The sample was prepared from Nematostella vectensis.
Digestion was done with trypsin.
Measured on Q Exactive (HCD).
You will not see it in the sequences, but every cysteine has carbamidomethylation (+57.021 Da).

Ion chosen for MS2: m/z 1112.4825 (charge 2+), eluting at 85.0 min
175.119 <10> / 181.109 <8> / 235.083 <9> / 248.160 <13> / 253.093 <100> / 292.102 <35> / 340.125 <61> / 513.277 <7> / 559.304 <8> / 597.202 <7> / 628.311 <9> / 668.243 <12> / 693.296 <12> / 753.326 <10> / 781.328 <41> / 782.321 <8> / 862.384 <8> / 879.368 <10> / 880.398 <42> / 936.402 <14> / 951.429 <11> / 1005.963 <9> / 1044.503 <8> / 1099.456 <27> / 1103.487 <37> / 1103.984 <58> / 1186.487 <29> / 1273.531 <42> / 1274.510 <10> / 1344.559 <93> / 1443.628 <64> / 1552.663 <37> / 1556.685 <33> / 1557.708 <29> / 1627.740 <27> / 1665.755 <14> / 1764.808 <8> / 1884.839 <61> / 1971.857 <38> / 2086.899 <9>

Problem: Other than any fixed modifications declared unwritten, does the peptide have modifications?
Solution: No.

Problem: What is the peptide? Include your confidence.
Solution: HDSPCALVASSYGWSGNMER - high

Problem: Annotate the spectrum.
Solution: {"175.119": "y1", "693.296": "y6", "879.368": "y7", "936.402": "y8", "1099.456": "y9", "1186.487": "y10", "1273.531": "y11", "1344.559": "y12", "1443.628": "y13", "1627.740": "y15", "1884.839": "y17", "1971.857": "y18", "2086.899": "y19", "253.093": "b2", "340.125": "b3", "597.202": "b5", "668.243": "b6", "781.328": "b7", "880.398": "b8", "951.429": "b9", "235.083": "b2-H2O", "862.384": "b8-H2O", "1103.487": "p-H2O++", "1103.984": "p-NH3++"}

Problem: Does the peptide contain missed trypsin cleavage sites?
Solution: Missed cleavages: none.

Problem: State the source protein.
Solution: Histidine kinase/HSP90-like ATPase domain-containing protein (NEMVEDRAFT_v1g181671, A7RT97), residues 658 to 677.

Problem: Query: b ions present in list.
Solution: b2, b3, b5, b6, b7, b8 and b9.

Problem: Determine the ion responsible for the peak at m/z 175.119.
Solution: Ion: y1. m/z: 175.119. Corresponds to the last residue (R), charge 1+.